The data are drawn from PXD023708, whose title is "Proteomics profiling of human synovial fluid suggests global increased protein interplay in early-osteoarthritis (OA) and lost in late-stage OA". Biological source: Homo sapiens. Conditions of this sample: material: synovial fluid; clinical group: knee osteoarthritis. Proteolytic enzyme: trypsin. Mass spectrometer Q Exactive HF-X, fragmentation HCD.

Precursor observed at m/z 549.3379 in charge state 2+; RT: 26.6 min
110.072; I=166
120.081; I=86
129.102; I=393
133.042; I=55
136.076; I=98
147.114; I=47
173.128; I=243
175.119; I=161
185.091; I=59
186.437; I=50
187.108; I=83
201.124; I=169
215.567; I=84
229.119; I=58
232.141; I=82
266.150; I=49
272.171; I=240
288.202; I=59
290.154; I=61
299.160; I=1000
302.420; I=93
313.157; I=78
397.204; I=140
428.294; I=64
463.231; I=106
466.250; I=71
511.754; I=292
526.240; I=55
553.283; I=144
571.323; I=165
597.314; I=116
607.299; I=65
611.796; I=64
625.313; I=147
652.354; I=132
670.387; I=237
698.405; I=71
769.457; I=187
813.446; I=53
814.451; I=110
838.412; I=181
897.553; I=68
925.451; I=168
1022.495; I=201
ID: SLKVVPEGIR
Certainty: near certain
Modified residues: none | Elemental formula: C49H88N14O14 | Monoisotopic mass: 1096.6604 Da | Cleavages seen: 6 of 9 | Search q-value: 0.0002
Ions assigned: 173.128 = a2+; 175.119 = y1+; 201.124 = b2+; 288.202 = y2+; 428.294 = b4+; 571.323 = y5+; 670.387 = y6+; 769.457 = y7+; 897.553 = y8+